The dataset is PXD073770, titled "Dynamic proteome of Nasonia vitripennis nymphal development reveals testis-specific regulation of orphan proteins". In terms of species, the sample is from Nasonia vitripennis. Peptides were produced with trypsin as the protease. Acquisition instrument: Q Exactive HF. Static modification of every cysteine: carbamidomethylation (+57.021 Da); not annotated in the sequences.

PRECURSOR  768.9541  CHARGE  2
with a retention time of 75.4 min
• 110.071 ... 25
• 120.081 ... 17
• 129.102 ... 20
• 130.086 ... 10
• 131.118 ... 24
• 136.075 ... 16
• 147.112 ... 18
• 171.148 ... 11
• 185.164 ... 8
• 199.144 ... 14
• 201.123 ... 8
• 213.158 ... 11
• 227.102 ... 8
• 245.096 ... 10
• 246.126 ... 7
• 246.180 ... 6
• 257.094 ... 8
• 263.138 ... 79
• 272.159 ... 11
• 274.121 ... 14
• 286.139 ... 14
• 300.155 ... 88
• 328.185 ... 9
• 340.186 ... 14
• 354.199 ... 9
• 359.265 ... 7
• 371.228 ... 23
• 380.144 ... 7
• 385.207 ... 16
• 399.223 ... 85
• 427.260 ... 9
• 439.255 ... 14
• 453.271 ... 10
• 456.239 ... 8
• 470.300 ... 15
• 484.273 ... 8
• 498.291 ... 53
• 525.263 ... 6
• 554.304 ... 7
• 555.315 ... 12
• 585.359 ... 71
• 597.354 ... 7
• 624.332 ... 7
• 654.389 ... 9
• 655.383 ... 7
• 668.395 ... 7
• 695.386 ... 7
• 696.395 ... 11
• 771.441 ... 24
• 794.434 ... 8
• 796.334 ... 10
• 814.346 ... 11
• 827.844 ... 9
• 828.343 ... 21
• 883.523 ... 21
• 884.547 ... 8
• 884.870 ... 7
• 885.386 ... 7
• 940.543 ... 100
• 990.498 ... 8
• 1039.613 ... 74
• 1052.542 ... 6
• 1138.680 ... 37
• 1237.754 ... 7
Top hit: ADIVVVGIGQPELVK
Posterior probability: 0.99
Modifications: none | Matched intensity: 62% | Backbone bonds with an ion: 9 of 14 | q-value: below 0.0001 | Residues whose order the peaks leave open: A1-I3, I8-Q10, P11-E12
Peak labels:
147.11 → y1
246.18 → y2
359.27 → y3
585.36 → y5
883.52 → y8
940.54 → y9
1039.61 → y10
1138.68 → y11
1237.75 → y12
300.16 → b3
399.22 → b4
498.29 → b5
597.35 → b6
129.10 → y1-H2O
130.09 → y1-NH3
470.30 → y4-H2O
696.40 → y6-NH3
272.16 → a3
371.23 → a4
171.15 → int. VV-CO
185.16 → int. IV-CO
199.14 → int. VV
213.16 → int. IV
227.10 → int. PE
328.19 → int. DIV
340.19 → int. PEL
439.26 → int. PELV